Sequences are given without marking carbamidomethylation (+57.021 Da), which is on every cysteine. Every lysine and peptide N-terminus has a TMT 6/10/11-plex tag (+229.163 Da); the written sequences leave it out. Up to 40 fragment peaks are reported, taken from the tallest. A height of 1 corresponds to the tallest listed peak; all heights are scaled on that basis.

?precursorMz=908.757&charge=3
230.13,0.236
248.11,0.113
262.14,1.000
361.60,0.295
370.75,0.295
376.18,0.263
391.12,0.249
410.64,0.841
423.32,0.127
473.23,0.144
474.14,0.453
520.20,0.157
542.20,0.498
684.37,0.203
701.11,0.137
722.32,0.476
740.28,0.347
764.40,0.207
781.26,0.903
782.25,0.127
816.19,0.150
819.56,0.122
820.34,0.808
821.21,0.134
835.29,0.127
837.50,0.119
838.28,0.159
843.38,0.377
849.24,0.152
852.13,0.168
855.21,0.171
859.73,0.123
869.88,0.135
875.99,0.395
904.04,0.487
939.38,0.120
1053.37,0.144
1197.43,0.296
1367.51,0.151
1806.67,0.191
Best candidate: SRS[Phospho]PTPPS[Phospho]SAGLGSNSAPPIPDSR
Reliability: 35%
Close rivals: SRS[Phospho]PTPPSS[Phospho]AGLGSNSAPPIPDSR 30%; SRS[Phospho]PTPPSSAGLGS[Phospho]NSAPPIPDSR 15%
Same sequence; the site is what is uncertain.
Protein match: Calcium homeostasis endoplasmic reticulum protein (CHERP, Q8IWX8)
Residues: 815-838
Protein's organism: Homo sapiens
Observed mass: 2723.249 Da
Ion assignments (first sequence):
- y2 +SR, 262.14
- y4 +PD, 474.14
- y7 +PPI, 781.26
- y7++, 391.12
- y9 +SA, 939.38
- y10 +N, 1053.37
- y12 +GS, 1197.43
- y14 +GL, 1367.51
- b2 +SR, 473.23
- b5 +S[Phospho]PT, 838.28
- b12++, 764.40
- y8-NH3, 835.29
- b3-H3PO4, 542.20
- b5-H3PO4, 740.28
- b5-H2O, 820.34
- b5-H3PO4++, 370.75
- y14++ or y6, 684.37
- p-H3PO4+++, 875.99
- y7 isotope, 782.25
- b5-H2O isotope, 821.21

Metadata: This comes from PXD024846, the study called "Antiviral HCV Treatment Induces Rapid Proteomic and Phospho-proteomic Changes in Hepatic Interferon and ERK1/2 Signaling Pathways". organism=Homo sapiens. The experiment used Orbitrap Fusion as its mass spectrometer. MS2 resolution: low (0.5 m/z tolerance).